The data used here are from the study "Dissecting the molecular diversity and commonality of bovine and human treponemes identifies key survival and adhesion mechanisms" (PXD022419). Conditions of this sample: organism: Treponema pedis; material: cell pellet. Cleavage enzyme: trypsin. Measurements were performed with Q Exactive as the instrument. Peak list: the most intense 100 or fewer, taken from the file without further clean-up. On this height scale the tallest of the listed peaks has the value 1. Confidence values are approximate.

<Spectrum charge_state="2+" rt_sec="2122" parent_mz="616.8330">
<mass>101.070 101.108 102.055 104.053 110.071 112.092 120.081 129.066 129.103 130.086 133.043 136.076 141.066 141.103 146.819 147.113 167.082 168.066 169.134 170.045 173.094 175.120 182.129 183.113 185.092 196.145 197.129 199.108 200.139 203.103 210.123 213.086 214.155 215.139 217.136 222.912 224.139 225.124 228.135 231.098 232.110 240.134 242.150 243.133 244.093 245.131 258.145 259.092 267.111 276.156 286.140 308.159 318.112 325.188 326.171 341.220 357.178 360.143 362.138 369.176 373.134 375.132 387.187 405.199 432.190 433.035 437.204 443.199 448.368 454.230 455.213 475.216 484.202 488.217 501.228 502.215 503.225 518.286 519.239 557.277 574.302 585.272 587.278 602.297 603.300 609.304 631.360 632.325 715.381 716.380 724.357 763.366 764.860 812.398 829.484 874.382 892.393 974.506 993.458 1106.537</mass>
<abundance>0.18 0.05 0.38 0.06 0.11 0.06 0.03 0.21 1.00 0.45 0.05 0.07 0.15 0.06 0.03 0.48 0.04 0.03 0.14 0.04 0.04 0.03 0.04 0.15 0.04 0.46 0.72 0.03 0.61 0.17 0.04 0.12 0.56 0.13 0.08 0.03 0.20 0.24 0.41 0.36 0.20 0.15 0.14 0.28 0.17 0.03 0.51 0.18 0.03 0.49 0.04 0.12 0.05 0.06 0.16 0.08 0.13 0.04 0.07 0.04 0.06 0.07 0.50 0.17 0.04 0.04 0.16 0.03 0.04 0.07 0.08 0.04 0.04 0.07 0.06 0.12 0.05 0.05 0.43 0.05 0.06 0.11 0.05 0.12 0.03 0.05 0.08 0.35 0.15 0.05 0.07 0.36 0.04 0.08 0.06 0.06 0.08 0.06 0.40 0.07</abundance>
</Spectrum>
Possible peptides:
1. KGMDAVLIEEK [0.99]
Mods: none
Theoretical neutral mass: 1231.6482 Da
Mass error: +2.6 ppm
Source protein: Acetate kinase (ackA, S5ZP21)
Observed mass: 1231.651 Da
Fragment matches:
m/z 147.113: y1
m/z 276.156: y2
m/z 405.199: y3
m/z 518.286: y4
m/z 631.360: y5
m/z 432.190: b4
m/z 503.225: b5
m/z 602.297: b6
m/z 715.381: b7
m/z 129.103: y1-18
m/z 130.086: y1-17
m/z 258.145: y2-18
m/z 387.187: y3-18
m/z 585.272: b6-17
m/z 101.108: a1
m/z 574.302: a6
m/z 286.140: internal DAV
m/z 318.112: internal MDA
m/z 375.132: internal GMDA
m/z 102.055: imm E
m/z 104.053: imm M
m/z 603.300: b6 isotope
m/z 716.380: b7 isotope